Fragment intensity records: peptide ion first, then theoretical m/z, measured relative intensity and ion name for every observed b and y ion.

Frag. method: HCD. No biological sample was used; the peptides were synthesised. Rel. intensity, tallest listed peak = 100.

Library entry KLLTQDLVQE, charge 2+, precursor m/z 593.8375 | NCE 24
148.060	43	y1
242.186	3	b2
276.119	100	y2
350.205	4	b6^2+
355.270	16	b3
375.187	11	y3
406.747	14	b7^2+
456.282	14	b8^2+
520.311	11	b9^2+
584.377	5	b5
603.298	2	y5
699.404	11	b6
731.357	1	y6
812.488	39	b7
832.405	3	y7
911.556	78	b8
1039.615	16	b9

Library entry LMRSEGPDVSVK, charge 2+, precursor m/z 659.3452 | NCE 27
147.113	67	y1
432.282	67	y4
886.409	100	b8
1072.509	33	b10
1171.578	33	b11

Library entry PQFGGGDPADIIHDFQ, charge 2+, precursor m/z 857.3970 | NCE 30
147.076	11	y1
226.119	100	b2
294.145	7	y2
373.187	19	b3
409.172	2	y3
430.208	5	b4
487.230	2	b5
546.231	47	y4
653.315	5	b13^2+
659.278	37	b7
710.828	16	b14^2+
772.399	8	y6
784.362	3	b15^2+
827.368	4	b9
887.426	5	y7
942.395	12	b10
1055.516	40	y9
1168.563	6	b12
1170.543	3	y10
1227.564	2	y11
1284.585	4	y12
1341.607	11	y13
1488.675	15	y14

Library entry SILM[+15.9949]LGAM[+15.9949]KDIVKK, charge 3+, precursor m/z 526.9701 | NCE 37
147.113	59	y1
201.123	100	b2
275.208	63	y2
314.207	17	b3
374.276	19	y3
439.262	12	y7^2+
461.243	5	b4
474.781	5	y8^2+
487.360	25	y4
489.262	6	b9^2+
503.292	29	y9^2+
559.834	49	y10^2+
602.387	20	y5
633.351	40	y11^2+
689.893	43	y12^2+
730.482	13	y6
746.435	4	y13^2+
877.518	12	y7
948.555	6	y8
1005.576	31	y9
1118.660	24	y10

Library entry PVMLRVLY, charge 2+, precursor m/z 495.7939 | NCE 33
182.081	16	y1
197.128	24	b2
295.165	5	y2
299.181	9	b5^2+
328.169	2	b3
550.335	6	y4
597.354	4	b5
663.419	18	y5
696.423	5	b6
794.459	100	y6
809.507	4	b7
893.528	48	y7

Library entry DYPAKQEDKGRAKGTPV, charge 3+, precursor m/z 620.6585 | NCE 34
215.139	89	y2
279.098	16	b2
376.150	5	b3
457.283	39	y9^2+
514.796	5	y10^2+
579.317	5	y11^2+
643.347	14	y12^2+
707.394	23	y13^2+
742.913	27	y14^2+
744.384	5	b13^2+
785.463	2	y8
791.439	100	y15^2+
823.418	18	b15^2+
832.384	2	b7
913.558	2	y9
947.411	5	b8

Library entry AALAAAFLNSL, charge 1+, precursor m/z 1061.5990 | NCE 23
256.166	2	b3
327.203	4	b4
333.177	4	y3
398.240	14	b5
446.261	3	y4
469.277	35	b6
593.329	26	y5
616.345	100	b7
664.366	14	y6
729.429	70	b8
735.404	12	y7
806.441	7	y8
843.472	34	b9
919.525	3	y9
930.504	42	b10

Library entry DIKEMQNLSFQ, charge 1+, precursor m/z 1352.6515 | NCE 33
147.076	17	y1
229.118	8	b2
294.145	23	y2
357.213	24	b3
486.256	100	b4
494.261	6	y4
608.304	7	y5
617.296	54	b5
736.362	9	y6
745.355	52	b6
859.398	37	b7
972.482	45	b8
1059.514	19	b9
1124.541	14	y9
1206.582	15	b10
1237.625	5	y10

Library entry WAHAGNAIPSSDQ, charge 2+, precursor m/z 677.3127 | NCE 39
147.076	100	y1
258.124	1	b2
262.103	51	y2
349.135	20	y3
395.183	70	b3
436.167	16	y4
466.220	21	b4
523.241	13	b5
533.220	82	y5
637.284	30	b6
646.304	3	y6
708.321	86	b7
821.405	23	b8

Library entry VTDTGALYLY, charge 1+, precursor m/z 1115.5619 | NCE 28
182.081	1	y1
201.123	4	b2
295.165	16	y2
316.150	4	b3
417.198	6	b4
458.229	29	y3
474.219	6	b5
545.257	71	b6
571.313	7	y4
658.341	100	b7
699.371	2	y6
800.419	2	y7
821.404	93	b8
934.488	33	b9

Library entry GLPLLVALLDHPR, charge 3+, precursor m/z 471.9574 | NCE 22
171.113	14	b2
272.172	3	y2
409.231	6	y3
411.235	3	y7^2+
460.769	6	y8^2+
494.334	6	b5
517.311	22	y9^2+
524.258	6	y4
573.853	11	y10^2+
622.380	100	y11^2+
637.342	3	y5
750.426	3	y6
821.463	6	y7